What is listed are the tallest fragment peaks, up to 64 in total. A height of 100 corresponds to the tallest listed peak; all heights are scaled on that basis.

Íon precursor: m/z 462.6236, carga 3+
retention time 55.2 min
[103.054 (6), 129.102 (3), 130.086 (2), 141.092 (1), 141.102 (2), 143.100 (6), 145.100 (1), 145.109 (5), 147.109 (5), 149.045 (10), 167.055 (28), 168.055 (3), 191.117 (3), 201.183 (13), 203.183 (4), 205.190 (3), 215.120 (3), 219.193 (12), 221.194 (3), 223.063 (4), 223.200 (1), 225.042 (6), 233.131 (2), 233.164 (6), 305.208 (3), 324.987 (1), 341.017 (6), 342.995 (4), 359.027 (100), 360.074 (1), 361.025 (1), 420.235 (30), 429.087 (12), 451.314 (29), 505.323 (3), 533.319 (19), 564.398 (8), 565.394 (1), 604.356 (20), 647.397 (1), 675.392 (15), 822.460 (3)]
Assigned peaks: 451.314 (y1 +K(itraq8)); 564.398 (y2 +I); 420.235 (b1 +(itraq8)-D); 533.319 (b2 +I); 604.356 (b3 +A); 675.392 (b4 +A); 822.460 (b5 +F); 505.323 (a2); 647.397 (a4); 305.208 (intact tag)
Candidate: (itraq8)-DIAAFIK(itraq8)
Match confidence: 99%
Modifications: an iTRAQ 8-plex tag on the N-terminus and an iTRAQ 8-plex tag on K7
Precursor error: -3.6 ppm
Share of listed intensity explained: 33%
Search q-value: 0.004
Protein: Dynein light chain 2, cytoplasmic (Cdlc2, O96860)
Position in protein: 37-43
Species: Drosophila melanogaster
Observed mass: 1384.849 Da

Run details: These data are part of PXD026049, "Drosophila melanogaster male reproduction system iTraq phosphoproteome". Biological source: Drosophila melanogaster. The study asks how Wolbachia (wMel) infection changes the phosphoproteome of the male reproductive system of Drosophila melanogaster, in relation to spermatogenesis. Male reproductive systems from Wolbachia-infected flies and uninfected (Wolbachia-free) flies were compared in three biological replicates each using iTRAQ labelling and phosphopeptide enrichment. Digestion of the proteins employed trypsin. The spectra come from Q Exactive HF, and fragmentation was by HCD.